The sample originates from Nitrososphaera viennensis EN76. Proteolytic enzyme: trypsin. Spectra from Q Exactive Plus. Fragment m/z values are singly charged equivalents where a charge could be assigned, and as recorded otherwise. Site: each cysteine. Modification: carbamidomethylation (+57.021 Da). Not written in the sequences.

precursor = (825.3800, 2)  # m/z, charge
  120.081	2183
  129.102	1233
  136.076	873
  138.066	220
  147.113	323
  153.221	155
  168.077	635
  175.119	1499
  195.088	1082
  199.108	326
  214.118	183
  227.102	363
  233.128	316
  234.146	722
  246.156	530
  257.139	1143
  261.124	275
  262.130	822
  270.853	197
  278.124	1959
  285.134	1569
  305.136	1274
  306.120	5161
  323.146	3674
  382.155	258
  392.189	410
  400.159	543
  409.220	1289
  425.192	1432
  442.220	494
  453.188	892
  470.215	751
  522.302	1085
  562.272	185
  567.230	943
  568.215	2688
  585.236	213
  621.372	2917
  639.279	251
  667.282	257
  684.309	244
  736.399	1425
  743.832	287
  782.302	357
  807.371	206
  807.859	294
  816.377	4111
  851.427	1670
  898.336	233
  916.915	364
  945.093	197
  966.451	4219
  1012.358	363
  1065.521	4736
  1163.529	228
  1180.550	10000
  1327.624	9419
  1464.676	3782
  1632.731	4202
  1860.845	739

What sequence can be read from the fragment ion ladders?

Precursor m/z 825.3800, charge 2+, neutral mass 1648.745 Da.

The y-ion series, read from the C-terminus, with a start of 19.018 (water plus a proton):
y1 175.119: +156.101 = R
y2 246.156: +71.037 = A
y3 409.220: +163.064 = Y
y4 522.302: +113.082 = L/I
y5 621.372: +99.070 = V
y6 736.399: +115.027 = D
y7 851.427: +115.028 = D
y8 966.451: +115.024 = D
y9 1065.521: +99.070 = V
y10 1180.550: +115.029 = D
y11 1327.624: +147.074 = F
y12 1464.676: +137.052 = H
Beyond the last y ion, up to the whole peptide (MH+): 185.08 = tentatively A + N, or G + Q, order unknown

With a proton (1.007) as the starting point, the b ladder from the N-terminus reads:
b? 323.146: +322.139 = an unresolved gap
b? 470.215: +147.069 = F
b? 585.236: +115.021 = D
b? 684.309: +99.073 = V

These steps get as far as {185.08}HFDVDDDVLYAR, leaving the gaps open. L is written for L/I.

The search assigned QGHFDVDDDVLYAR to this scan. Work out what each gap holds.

185.08 Da is QG, whose residues add up to 185.080.
Total: 1648.748 Da calculated, 1648.745 Da from the precursor.

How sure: very strong
Peaks accounted for: 175.12 = y1, 246.16 = y2, 409.22 = y3, 522.30 = y4, 621.37 = y5, 736.40 = y6, 851.43 = y7, 966.45 = y8, 1065.52 = y9, 1180.55 = y10, 1327.62 = y11, 1464.68 = y12, 323.15 = b3, 470.22 = b4, 585.24 = b5, 684.31 = b6, 392.19 = y3-NH3, 1163.53 = y10-NH3, 168.08 = b2-H2O, 305.14 = b3-H2O, 306.12 = b3-NH3, 453.19 = b4-NH3, 567.23 = b5-H2O, 568.22 = b5-NH3, 667.28 = b6-NH3, 782.30 = b7-NH3, 1012.36 = b9-NH3, 442.22 = a4, 816.38 = precursor-H2O 2+, 195.09 = internal GH, 257.14 = internal HF-CO, 285.13 = internal HF, 400.16 = internal HFD, 120.08 = imm(F), 136.08 = imm(Y)